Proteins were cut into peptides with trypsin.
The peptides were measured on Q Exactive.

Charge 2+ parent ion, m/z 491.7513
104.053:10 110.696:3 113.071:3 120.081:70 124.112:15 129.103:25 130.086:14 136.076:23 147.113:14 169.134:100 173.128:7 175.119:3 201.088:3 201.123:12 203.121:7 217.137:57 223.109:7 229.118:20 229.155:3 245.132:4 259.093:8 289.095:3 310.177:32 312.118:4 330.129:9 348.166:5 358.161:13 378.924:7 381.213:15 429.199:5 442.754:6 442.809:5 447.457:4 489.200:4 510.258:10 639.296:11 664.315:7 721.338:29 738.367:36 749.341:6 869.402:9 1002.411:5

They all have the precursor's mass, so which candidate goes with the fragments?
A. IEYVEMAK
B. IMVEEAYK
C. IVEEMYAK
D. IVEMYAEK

(B)

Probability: 0.99
Annotated peaks:
104.053 immonium M
129.103 y(1)-H2O
130.086 y(1)-NH3
136.076 immonium Y
147.113 y(1)
201.088 internal EA
201.123 internal VE-CO
217.137 a(2)
229.118 internal VE
245.132 b(2)
259.093 internal EE
310.177 y(2)
312.118 internal EEA-H2O
330.129 internal EEA
358.161 internal VEE
381.213 y(3)
429.199 internal VEEA
489.200 internal MVEE
510.258 y(4)
639.296 y(5)
721.338 y(6)-NH3
738.367 y(6)
869.402 y(7)